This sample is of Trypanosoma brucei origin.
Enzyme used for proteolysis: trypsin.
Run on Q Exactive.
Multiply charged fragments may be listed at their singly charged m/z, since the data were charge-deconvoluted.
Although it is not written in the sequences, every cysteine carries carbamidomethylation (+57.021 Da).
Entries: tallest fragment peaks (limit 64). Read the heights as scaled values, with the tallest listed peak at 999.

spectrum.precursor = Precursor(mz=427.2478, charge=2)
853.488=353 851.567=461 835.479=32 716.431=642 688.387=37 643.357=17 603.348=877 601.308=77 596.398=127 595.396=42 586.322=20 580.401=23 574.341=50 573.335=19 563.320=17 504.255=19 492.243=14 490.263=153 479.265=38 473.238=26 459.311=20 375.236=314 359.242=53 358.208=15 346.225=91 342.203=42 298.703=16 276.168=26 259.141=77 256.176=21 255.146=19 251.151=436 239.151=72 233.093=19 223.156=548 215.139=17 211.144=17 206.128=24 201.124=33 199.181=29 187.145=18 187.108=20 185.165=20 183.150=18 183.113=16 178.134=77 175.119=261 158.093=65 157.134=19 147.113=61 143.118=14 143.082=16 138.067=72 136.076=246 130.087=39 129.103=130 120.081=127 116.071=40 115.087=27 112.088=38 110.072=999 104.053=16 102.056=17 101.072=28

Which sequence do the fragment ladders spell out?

A precursor at m/z 427.2478 with charge 2+ means a neutral mass of 852.481 Da.

y series read C-terminus first; origin at water plus a proton (19.018):
y1 175.119: +156.101 = R
y2 276.168: +101.049 = T
y3 375.236: +99.068 = V
y4 490.263: +115.027 = D
y5 603.348: +113.085 = L/I
y6 716.431: +113.083 = L/I
From: last y ion; to: whole peptide (MH+); difference: 137.06 = H

b ladder (N-terminus first), start = proton (1.007):
b2 251.151: +250.144 = a gap that fits H + L/I (order open)
b4 479.265: +228.114 = a gap that fits D + L/I, or E + V (order open)
From: last b ion; to: whole peptide (MH+ - H2O); difference: 356.21 = an unread stretch

The match is the peptide HLLDVTR. Its calculated mass is 852.482 Da. The mass differences alone cannot distinguish L from I.

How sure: 99%
Fragment assignments: 175.119 [y1], 276.168 [y2], 375.236 [y3], 490.263 [y4], 603.348 [y5], 716.431 [y6], 251.151 [b2], 479.265 [b4], 158.093 [y1-NH3], 259.141 [y2-NH3], 358.208 [y3-NH3], 473.238 [y4-NH3], 586.322 [y5-NH3], 346.225 [b3-H2O], 223.156 [a2], 853.488 [precursor], 183.113 [int(VT-H2O)], 201.124 [int(VT)], 342.203 [int(LLD)], 110.072 [immonium H], 112.088 [immonium R-NH3]